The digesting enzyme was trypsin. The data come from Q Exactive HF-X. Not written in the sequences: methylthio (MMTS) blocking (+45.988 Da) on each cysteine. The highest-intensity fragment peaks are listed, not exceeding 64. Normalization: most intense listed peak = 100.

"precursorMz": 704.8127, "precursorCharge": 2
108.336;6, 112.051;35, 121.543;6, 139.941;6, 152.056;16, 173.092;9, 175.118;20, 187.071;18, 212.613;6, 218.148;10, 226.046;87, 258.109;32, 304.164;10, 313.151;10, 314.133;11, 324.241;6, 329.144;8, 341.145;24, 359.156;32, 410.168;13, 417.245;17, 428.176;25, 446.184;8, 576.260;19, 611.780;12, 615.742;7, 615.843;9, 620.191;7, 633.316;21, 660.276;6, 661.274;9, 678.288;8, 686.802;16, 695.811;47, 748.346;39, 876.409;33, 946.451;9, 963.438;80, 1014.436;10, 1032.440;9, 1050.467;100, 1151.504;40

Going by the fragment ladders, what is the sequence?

The neutral mass calculated from the precursor m/z 704.8127 and charge 2+ is 1407.611 Da.

The y ions, taken from the C-terminus, build up from water plus a proton (19.018):
y1 175.118: +156.100 = R
y2 304.164: +129.046 = E
y3 417.245: +113.081 = L/I
y5 633.316: +216.071 = a gap (could be D + T, or E + S, in either order)
y6 748.346: +115.030 = D
y7 876.409: +128.063 = Q
y8 963.438: +87.029 = S
y9 1050.467: +87.029 = S
y10 1151.504: +101.037 = T
Delta (MH+ - last y): 257.11 = a gap (could be A + W, or E + Q, in either order)

b ladder from the N-terminus, baseline proton = 1.007:
b(n) 187.071: +186.064 = a gap (could be W, or A + D, or E + G, in either order)
b(n) 258.109: +71.038 = A
b(n) 359.156: +101.047 = T
b(n) 446.184: +87.028 = S
b(n) 661.274: +215.090 = a gap (could be N + T, or Q + S, in either order)

Putting the steps together: (186.064 Da)ATSSQD(216.071 Da)LER. This is not a full sequence. Each L may be isoleucine.

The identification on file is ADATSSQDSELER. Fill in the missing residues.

- AD: calculated 186.064, observed 186.064
- SE: calculated 216.075, observed 216.071
Calculated mass 1407.611 Da; observed 1407.611 Da.

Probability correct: 0.99
Fragment annotation: 1050.467 y9, 963.438 y8, 695.811 precursor-H2O 2+, 1151.504 y10, 748.346 y6, 876.409 y7, 359.156 b4, 258.109 b3, 428.176 b5-H2O, 341.145 b4-H2O, 633.316 y5, 175.118 y1, 576.260 y10 2+, 187.071 b2, 417.245 y3, 611.780 y11 2+, 304.164 y2, 173.092 internal AT, 661.274 b7, 1032.440 y9-H2O, 446.184 b5, 660.276 y12-H2O 2+